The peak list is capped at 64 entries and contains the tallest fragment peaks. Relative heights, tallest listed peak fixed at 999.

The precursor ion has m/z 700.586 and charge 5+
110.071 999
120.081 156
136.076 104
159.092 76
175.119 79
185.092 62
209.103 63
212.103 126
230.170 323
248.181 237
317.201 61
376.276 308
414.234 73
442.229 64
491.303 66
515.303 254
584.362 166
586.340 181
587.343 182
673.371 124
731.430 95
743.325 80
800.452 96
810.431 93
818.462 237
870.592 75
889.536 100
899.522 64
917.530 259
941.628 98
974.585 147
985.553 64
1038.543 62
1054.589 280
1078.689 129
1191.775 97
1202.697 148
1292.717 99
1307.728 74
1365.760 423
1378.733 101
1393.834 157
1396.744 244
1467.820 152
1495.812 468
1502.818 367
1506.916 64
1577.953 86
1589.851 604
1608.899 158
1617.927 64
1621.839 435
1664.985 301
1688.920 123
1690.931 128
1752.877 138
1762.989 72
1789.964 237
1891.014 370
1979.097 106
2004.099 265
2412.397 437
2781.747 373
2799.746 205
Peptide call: [+229.1629]-SPGLFSVHPSTGVITTVSHYLDREVVDK[+229.1629] (0.99)
Modifications: a TMT 6/10/11-plex tag on the N-terminus and a TMT 6/10/11-plex tag on K28
Calculated monoisotopic mass: 3497.8924 Da
Intensity explained: 61%
Bonds covered: 18 of 27
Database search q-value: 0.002
Measured neutral mass: 3497.894 Da
What each peak is:
376.276  y1+
491.303  y2+
974.585  y6+
1202.697  y8+
1365.760  y9+
1502.818  y10+
1589.851  y11+
1688.920  y12+
1789.964  y13+
1891.014  y14+
2004.099  y15+
317.201  b1+
584.362  b4+
731.430  b5+
818.462  b6+
917.530  b7+
1054.589  b8+
1396.744  b12+
1495.812  b13+
1608.899  b14+
800.452  b6-H2O+
899.522  b7-H2O+
1378.733  b12-H2O+
1979.097  b18-H2O+
889.536  a7+
1467.820  a13+
185.092  int(PS)
442.229  int(PSTGV)
110.071  Imm-H
120.081  Imm-F
136.076  Imm-Y
230.170  intact tag

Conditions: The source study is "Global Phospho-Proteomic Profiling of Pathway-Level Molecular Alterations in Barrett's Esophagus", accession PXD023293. Sampled organism(s): Homo sapiens. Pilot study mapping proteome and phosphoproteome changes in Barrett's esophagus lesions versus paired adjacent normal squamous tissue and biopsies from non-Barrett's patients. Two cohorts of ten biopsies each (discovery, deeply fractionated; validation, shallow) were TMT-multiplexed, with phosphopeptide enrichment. Proteolytic enzyme: trypsin. The mass spectrometer used for acquisition was Q Exactive HF-X. The peak lists were processed by MaxQuant, which moves fragments of known charge to their 1+ m/z.